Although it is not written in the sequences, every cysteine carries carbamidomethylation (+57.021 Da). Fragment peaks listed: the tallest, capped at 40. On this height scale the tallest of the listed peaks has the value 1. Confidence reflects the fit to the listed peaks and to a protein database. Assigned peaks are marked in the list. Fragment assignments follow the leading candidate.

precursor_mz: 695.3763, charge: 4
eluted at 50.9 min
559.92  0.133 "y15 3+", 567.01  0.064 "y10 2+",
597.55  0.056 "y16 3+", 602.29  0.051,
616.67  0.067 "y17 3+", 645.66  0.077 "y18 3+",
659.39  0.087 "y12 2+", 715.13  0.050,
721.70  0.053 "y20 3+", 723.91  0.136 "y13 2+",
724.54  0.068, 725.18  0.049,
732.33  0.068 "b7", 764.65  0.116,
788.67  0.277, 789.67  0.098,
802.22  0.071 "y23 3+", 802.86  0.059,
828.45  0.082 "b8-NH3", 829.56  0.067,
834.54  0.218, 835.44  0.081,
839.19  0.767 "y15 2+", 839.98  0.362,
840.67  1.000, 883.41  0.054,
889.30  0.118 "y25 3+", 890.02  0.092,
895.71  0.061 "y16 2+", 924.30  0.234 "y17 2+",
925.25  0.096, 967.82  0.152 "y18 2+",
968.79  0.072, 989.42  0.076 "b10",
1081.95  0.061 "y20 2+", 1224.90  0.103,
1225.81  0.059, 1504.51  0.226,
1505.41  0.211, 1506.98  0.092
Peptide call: IFNNGADLSGITEENAPLK(+6.02)LSQAVHK(+6.02)
ID confidence: confident, 99%
Elemental formula: C109[13C]12H196N34O40 | Monoisotopic mass: 2777.4751 Da | Cleavages seen: 11 of 25 | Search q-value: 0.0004 | Neutral mass: 2777.476 Da | Residues the ladder does not order: F2-N3, N4-A6, T12-E13, N15-A16, P17-K26

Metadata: Derived from Mus musculus. Recorded for this sample: treatment: pulsed SILAC heavy lysine diet. Proteins were subjected to digestion with trypsin. Frag. method: CID. Fragment masses are of low resolution, good to about 0.5 m/z.